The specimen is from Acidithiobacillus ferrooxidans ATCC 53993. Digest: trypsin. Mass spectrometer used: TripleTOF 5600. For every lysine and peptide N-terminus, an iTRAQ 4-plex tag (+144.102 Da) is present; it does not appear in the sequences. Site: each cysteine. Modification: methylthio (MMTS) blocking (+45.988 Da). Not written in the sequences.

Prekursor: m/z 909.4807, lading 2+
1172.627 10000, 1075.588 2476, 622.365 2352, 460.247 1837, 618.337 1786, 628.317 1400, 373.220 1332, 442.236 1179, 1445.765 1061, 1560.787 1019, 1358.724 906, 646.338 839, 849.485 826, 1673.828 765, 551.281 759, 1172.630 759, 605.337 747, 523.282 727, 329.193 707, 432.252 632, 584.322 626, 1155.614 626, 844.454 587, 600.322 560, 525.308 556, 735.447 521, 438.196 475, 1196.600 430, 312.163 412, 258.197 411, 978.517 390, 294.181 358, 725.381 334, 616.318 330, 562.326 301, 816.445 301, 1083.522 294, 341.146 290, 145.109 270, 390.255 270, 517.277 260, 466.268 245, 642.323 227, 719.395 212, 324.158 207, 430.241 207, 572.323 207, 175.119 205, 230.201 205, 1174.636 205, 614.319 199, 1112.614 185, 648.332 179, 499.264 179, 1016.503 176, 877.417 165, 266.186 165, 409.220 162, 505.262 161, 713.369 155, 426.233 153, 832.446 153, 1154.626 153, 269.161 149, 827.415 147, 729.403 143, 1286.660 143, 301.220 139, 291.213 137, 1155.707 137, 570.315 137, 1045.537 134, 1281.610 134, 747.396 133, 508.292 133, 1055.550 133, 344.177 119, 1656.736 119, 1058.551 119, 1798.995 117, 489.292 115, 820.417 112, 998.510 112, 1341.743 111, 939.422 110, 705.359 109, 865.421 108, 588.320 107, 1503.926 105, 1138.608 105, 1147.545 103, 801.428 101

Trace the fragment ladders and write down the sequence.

The neutral mass of the precursor (m/z 909.4807, 2+) is 1816.947 Da.

Reading from the C-terminal end, the y series starts at water plus a proton (19.018):
y1 175.119: +156.101 = R
y3 329.193: +154.074 = tentatively G + P, order unknown
y5 525.308: +196.115 = tentatively P + V, order unknown
y6 622.365: +97.057 = P
y7 735.447: +113.082 = L/I
y8 849.485: +114.038 = N
y9 978.517: +129.032 = E
y10 1075.588: +97.071 = P
y11 1172.630: +97.042 = P
y12 1358.724: +186.094 = W
y13 1445.765: +87.041 = S
y14 1560.787: +115.022 = D
Subtracting the last y ion from MH+: 257.17 = L/I with the terminal +144.10

The b series is read from the N-terminus and starts from a proton (1.007):
b1 258.197: +257.190 = L/I with the terminal +144.10
b2 373.220: +115.023 = D
b3 460.247: +87.027 = S
b4 646.338: +186.091 = W
b? 1083.522: +437.184 = an open gap
b? 1196.600: +113.078 = L/I

These singly charged ions give only part of the sequence: LDSWPPENLP[196.115 Da][154.074 Da]R. Each L may be isoleucine.

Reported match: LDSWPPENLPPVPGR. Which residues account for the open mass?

196.115: PV, 196.121 by calculation
154.074: PG, 154.074 by calculation
Whole peptide: calculated 1816.959 Da, measured 1816.947.

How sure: high
Identified fragments: y1 = 175.119, y3 = 329.193, y5 = 525.308, y6 = 622.365, y7 = 735.447, y8 = 849.485, y9 = 978.517, y10 = 1075.588, y11 = 1172.630, y12 = 1358.724, y13 = 1445.765, y14 = 1560.787, b1 = 258.197, b2 = 373.220, b3 = 460.247, b4 = 646.338, b8 = 1083.522, b9 = 1196.600, y3-NH3 = 312.163, y5-NH3 = 508.292, y6-NH3 = 605.337, y10-NH3 = 1058.551, y11-H2O = 1154.626, y11-NH3 = 1155.614, b3-H2O = 442.236, b4-H2O = 628.317, b5-H2O = 725.381, a1 = 230.201, a3 = 432.252, a4 = 618.337, int. PPV = 294.181, int. PEN = 341.146, int. PPEN = 438.196, int. PPENL = 551.281, int. PPENLP = 648.332, intact tag = 145.109